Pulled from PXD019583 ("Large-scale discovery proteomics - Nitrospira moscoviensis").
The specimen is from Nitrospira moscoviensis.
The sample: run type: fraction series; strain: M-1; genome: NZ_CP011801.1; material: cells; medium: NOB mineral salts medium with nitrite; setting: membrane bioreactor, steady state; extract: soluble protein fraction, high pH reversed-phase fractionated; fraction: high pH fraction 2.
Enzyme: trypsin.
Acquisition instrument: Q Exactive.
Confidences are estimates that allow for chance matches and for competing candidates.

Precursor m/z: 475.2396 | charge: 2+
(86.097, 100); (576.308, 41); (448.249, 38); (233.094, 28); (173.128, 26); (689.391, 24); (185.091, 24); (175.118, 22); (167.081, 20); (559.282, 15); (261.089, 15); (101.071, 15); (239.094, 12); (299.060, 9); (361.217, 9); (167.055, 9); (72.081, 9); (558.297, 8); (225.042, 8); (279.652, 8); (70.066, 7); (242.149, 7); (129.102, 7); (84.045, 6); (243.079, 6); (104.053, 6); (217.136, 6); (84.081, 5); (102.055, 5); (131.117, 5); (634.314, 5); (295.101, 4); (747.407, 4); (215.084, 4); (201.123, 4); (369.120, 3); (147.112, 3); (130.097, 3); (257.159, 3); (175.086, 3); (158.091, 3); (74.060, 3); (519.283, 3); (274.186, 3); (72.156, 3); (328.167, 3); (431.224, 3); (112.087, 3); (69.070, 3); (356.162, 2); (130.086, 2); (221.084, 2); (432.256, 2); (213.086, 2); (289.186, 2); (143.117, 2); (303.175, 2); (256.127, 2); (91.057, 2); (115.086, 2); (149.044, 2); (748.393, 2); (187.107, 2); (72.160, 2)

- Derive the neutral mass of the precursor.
  By the relation M = (m/z − 1.00728) × 2, M is 948.465 Da.

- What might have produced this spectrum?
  {"EMIQSSVR": "99%"}

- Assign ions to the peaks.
  86.097 (imm. L/I) | 576.308 (y(5)) | 448.249 (y(4)) | 233.094 (a(2)) | 689.391 (y(6)) | 175.118 (y(1)) | 559.282 (y(5)-17) | 261.089 (b(2)) | 101.071 (imm. Q) | 361.217 (y(3)) | 72.081 (imm. V) | 558.297 (y(5)-18) | 279.652 (y(5)-18^2) | 242.149 (internal-IQ) | 84.045 (imm. E-18) | 243.079 (b(2)-18) | 104.053 (imm. M) | 102.055 (a(1)) | 257.159 (y(2)-17) | 158.091 (y(1)-17) | 274.186 (y(2)) | 431.224 (y(4)-17) | 112.087 (imm. R-17) | 356.162 (b(3)-18) | 187.107 (internal-SV)

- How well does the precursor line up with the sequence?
  The calculated m/z is 475.2422, so the error is -5.5 ppm.

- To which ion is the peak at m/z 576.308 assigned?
  m/z: 576.308 | Ion: y(5) | Description: the last 5 residues (QSSVR), charge 1+

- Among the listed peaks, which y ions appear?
  y1, y2, y3, y4, y5 and y6.